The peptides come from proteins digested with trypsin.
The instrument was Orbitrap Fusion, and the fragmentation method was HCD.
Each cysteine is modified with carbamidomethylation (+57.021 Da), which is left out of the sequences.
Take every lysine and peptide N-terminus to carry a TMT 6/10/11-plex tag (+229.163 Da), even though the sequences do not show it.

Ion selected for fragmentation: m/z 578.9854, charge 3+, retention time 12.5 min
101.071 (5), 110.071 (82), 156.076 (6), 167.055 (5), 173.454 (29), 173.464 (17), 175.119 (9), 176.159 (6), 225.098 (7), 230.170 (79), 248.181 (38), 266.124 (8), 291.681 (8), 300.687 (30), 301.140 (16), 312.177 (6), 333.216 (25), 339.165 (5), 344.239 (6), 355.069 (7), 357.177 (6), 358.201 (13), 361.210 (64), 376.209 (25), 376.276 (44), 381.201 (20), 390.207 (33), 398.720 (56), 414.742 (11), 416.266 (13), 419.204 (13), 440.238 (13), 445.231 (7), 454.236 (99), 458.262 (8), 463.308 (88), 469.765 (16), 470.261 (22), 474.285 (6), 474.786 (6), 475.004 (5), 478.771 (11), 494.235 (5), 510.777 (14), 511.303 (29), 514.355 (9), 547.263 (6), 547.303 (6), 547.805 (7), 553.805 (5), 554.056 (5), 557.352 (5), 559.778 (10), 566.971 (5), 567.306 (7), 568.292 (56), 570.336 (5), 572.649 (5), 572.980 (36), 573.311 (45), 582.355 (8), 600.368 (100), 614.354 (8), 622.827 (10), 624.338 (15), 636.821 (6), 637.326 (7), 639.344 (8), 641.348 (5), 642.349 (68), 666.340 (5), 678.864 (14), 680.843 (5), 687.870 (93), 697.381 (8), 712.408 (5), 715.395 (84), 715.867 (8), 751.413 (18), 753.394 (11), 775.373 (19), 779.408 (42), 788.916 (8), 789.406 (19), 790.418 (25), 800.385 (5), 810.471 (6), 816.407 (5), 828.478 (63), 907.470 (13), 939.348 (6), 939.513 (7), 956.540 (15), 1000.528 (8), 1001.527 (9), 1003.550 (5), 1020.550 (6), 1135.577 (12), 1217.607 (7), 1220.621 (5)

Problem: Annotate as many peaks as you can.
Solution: 376.28 = y1 +K; 463.31 = y2 +S; 600.37 = y3 +H; 300.69 = y3 2+; 715.40 = y4 +D; 358.20 = y4 2+; 828.48 = y5 +L; 414.74 = y5 2+; 956.54 = y6 +Q; 478.77 = y6 2+; 547.30 = y7 2+ +H; 639.34 = y9 2+ +PS; 687.87 = y10 2+ +P; 361.21 = b1 +M; 458.26 = b2 +P; 642.35 = b4 +PS; 779.41 = b5 +H; 390.21 = b5 2+; 907.47 = b6 +Q; 454.24 = b6 2+; 1020.55 = b7 +L; 510.78 = b7 2+; 1135.58 = b8 +D; 568.29 = b8 2+; 636.82 = b9 2+ +H; 582.36 = y3-H2O; 291.68 = y3-H2O 2+; 697.38 = y4-H2O; 810.47 = y5-H2O; 939.51 = y6-NH3; 469.77 = y6-H2O 2+; 470.26 = y6-NH3 2+; 678.86 = y10-H2O 2+; 624.34 = b4-H2O; 381.20 = b5-H2O 2+; 445.23 = b6-H2O 2+; 559.78 = b8-NH3 2+; 333.22 = a1; 614.35 = a4; 751.41 = a5; 572.98 = prec-H2O 3+; 573.31 = prec-NH3 3+; 225.10 = internal-SH; 266.12 = internal-HQ; 357.18 = internal-QLD; 419.20 = internal-PPSH; 494.24 = internal-HQLD; 547.26 = internal-PPSHQ; 101.07 = immonium Q; 110.07 = immonium H; 230.17 = tag ion; 547.81 = y7 2+ M+1; 637.33 = b9 2+ M+1

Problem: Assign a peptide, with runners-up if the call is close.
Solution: {"MPPSHQLDHSK": 0.99}